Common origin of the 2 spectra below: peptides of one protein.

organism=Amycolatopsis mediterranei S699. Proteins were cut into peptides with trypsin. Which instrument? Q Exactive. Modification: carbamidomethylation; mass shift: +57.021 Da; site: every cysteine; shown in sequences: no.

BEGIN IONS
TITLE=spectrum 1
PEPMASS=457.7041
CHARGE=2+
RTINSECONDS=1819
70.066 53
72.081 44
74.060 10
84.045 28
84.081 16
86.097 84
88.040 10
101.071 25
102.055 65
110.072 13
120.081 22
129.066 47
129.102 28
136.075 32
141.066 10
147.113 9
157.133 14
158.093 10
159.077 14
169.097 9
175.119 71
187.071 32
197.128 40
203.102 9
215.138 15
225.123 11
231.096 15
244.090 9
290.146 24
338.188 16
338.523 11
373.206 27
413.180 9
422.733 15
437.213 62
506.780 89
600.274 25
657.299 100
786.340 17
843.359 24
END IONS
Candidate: AGEGYFDR, probability 99%
Ion assignments:
m/z 84.045: immonium E-H2O
m/z 88.040: immonium D
m/z 101.071: a2
m/z 102.055: immonium E
m/z 120.081: immonium F
m/z 129.066: b2
m/z 136.075: immonium Y
m/z 158.093: y1-NH3
m/z 159.077: internal GE-CO
m/z 175.119: y1
m/z 187.071: internal GE
m/z 244.090: internal GEG
m/z 290.146: y2
m/z 413.180: y7-H2O 2+
m/z 437.213: y3
m/z 600.274: y4
m/z 657.299: y5
m/z 786.340: y6
m/z 843.359: y7

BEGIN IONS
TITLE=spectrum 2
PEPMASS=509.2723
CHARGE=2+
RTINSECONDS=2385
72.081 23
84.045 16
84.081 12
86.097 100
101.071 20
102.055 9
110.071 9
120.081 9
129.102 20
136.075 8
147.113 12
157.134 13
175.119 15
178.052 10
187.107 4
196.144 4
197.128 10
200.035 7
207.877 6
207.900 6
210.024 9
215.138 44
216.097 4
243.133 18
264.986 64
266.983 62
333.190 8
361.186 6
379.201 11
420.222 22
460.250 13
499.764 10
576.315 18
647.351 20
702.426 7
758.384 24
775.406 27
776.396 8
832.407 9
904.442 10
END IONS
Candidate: LEQAGVSWK, probability 99%
Ion assignments:
m/z 72.081: immonium V
m/z 84.045: immonium E-H2O
m/z 84.081: immonium K-NH3
m/z 86.097: immonium L/I
m/z 101.071: immonium Q
m/z 102.055: immonium E
m/z 129.102: y1-H2O
m/z 147.113: y1
m/z 187.107: internal VS
m/z 215.138: a2
m/z 243.133: b2
m/z 333.190: y2
m/z 379.201: y7-H2O 2+
m/z 420.222: y3
m/z 576.315: y5
m/z 647.351: y6
m/z 758.384: y7-NH3
m/z 775.406: y7
m/z 904.442: y8

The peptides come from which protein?
phospholipase C (RAM_16410, A0A9R0NWC9).

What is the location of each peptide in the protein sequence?
LEQAGVSWK (211-219), AGEGYFDR (277-284).

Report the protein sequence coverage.
In residues: 17 of 672, or 3%.